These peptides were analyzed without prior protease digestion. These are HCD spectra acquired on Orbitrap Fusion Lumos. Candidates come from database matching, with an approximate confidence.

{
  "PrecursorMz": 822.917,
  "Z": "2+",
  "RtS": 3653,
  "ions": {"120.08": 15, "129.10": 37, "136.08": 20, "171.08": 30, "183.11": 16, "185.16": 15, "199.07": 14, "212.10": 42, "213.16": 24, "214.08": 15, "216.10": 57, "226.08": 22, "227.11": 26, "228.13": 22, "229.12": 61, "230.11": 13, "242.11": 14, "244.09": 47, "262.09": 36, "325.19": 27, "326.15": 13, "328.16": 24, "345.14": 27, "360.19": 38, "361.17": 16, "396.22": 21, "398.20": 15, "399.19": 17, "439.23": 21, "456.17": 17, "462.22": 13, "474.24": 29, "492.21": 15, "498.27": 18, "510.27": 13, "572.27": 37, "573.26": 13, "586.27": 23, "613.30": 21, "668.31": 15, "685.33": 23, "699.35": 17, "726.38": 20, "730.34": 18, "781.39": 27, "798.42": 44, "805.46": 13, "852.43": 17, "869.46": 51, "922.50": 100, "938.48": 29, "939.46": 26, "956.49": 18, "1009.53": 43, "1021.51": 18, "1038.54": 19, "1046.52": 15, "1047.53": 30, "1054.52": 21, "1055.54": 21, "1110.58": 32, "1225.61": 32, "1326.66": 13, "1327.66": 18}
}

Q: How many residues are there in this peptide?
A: Its length is 15 residues.

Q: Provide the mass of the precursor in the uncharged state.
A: 1643.819 Da [(m/z − 1.00728) × 2].

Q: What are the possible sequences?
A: VLM(ox)NPNIASVQTNEV - firm, 99%

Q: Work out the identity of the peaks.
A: 361.17 (y3) | 462.22 (y4) | 213.16 (b2) | 360.19 (b3) | 474.24 (b4) | 685.33 (b6) | 798.42 (b7) | 869.46 (b8) | 956.49 (b9) | 229.12 (y2-H2O) | 572.27 (y5-H2O) | 573.26 (y5-NH3) | 668.31 (b6-NH3) | 781.39 (b7-NH3) | 805.46 (b8-CH4SO) | 852.43 (b8-NH3) | 938.48 (b9-H2O) | 939.46 (b9-NH3) | 1038.54 (b10-NH3) | 185.16 (a2) | 325.19 (internal PNI) | 326.15 (internal NPN) | 345.14 (internal TNE) | 396.22 (internal PNIA) | 439.23 (internal NPNI)
Looks chimeric with: SSGSTDTSPVIDAVTHA, 2+, precursor 822.89. Ions: 227.11 (y2) | 328.16 (y3) | 498.27 (y5) | 613.30 (y6) | 726.38 (y7) | 922.50 (y9) | 1009.53 (y10) | 1110.58 (y11) | 1225.61 (y12) | 1326.66 (y13)